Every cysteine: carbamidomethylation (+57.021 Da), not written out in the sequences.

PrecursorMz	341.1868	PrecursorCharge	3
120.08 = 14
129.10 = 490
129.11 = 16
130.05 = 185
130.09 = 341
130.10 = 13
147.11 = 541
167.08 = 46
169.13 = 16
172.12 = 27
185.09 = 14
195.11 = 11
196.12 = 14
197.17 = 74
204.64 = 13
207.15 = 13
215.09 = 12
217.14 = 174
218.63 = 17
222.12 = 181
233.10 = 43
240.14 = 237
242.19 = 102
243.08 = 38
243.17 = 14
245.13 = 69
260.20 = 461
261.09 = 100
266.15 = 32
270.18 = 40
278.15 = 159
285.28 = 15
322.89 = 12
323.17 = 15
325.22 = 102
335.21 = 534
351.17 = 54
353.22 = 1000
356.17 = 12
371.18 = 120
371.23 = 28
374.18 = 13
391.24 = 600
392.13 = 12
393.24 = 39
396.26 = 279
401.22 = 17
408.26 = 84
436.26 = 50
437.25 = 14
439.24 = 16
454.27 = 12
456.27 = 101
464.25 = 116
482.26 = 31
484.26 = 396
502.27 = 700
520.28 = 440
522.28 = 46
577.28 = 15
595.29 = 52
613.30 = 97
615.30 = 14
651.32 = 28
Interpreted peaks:
y1 +K	147.11
y2 +L	260.20
y3 +M	391.24
y3++	196.12
y4 +E	520.28
y5 +M	651.32
b3 +EKL	371.23
b4 +M	502.27
y1-H2O	129.10
y1-NH3	130.09
y2-H2O	242.19
y2-NH3	243.17
b2-H2O	240.14
b3-H2O	353.22
b4-H2O	484.26
b5-H2O	613.30
internal LM-CO	217.14
internal ME-CO	233.10
internal ME-H2O	243.08
internal LM	245.13
internal ME	261.09
internal LME-H2O	356.17
internal LME	374.18
internal MEM	392.13
Candidates: {"EKLMEMLK": "almost certain, 99%"}
Modifications: none
Calculated mass: 1020.5348 Da
Precursor mass error: +3.7 ppm
Intensity explained: 69%
Bond coverage: 5 of 7
Residues the ladder does not order: E1-L3

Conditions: The sample was obtained from Homo sapiens. Enzyme used for proteolysis: trypsin. Precursors were fragmented using HCD.